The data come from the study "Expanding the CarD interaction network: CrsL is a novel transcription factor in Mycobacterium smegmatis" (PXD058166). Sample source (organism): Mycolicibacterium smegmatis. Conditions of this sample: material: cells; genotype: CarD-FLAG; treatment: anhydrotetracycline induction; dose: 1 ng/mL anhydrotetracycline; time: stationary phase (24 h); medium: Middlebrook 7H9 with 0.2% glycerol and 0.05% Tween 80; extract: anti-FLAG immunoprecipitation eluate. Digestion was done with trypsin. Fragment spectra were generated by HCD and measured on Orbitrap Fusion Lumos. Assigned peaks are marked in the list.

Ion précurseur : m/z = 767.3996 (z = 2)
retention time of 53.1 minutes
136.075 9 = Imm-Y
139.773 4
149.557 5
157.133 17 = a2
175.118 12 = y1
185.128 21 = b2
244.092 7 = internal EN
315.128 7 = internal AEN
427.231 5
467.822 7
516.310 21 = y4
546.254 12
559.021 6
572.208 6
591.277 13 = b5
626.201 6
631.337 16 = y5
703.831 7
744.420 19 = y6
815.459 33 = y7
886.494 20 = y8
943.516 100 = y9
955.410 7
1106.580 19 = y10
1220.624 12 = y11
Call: LAENYGAALDEVLR
Certainty: 0.99
Runners-up: none
Calculated monoisotopic mass: 1532.7835 Da
Mass error: +0.8 ppm
Bonds covered: 10 of 13
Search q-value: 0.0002
Measured neutral mass: 1532.785 Da
Residues the ladder does not order: L1-A2, E11-L13